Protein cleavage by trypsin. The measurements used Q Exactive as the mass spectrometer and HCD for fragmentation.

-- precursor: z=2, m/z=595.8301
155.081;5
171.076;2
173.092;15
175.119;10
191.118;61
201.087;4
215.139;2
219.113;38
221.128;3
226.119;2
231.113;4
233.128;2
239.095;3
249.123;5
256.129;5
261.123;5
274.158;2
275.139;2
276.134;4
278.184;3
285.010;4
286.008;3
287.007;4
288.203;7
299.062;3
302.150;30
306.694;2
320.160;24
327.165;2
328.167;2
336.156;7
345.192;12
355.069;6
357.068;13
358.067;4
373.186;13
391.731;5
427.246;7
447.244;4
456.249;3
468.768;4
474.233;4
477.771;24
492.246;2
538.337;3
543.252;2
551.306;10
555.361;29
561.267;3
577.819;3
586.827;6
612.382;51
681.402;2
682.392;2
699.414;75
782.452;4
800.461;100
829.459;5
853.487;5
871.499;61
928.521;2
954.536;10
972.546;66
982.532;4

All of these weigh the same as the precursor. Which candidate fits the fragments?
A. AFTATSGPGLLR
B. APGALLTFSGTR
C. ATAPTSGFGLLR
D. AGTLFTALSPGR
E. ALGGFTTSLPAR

Option A. Count of matched b and y ions: 12 for A, 2 for B, 3 for C, 1 for D and 1 for E.

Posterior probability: 99%
Fragment ions: 155.081 int GP; 173.092 int TA; 175.119 y1; 191.118 a2; 219.113 b2; 221.128 int FT-CO; 231.113 int FT-H2O; 249.123 int FT; 288.203 y2; 302.150 b3-H2O; 306.694 y6++; 320.160 b3; 373.186 b4-H2O; 391.731 y8-H2O++; 427.246 y9-H2O++; 474.233 b5-H2O; 477.771 y10-H2O++; 492.246 b5; 538.337 y5-NH3; 551.306 y11-H2O++; 555.361 y5; 561.267 b6-H2O; 586.827 p-H2O++; 612.382 y6; 681.402 y7-H2O; 682.392 y7-NH3; 699.414 y7; 782.452 y8-H2O; 800.461 y8; 853.487 y9-H2O; 871.499 y9; 954.536 y10-H2O; 972.546 y10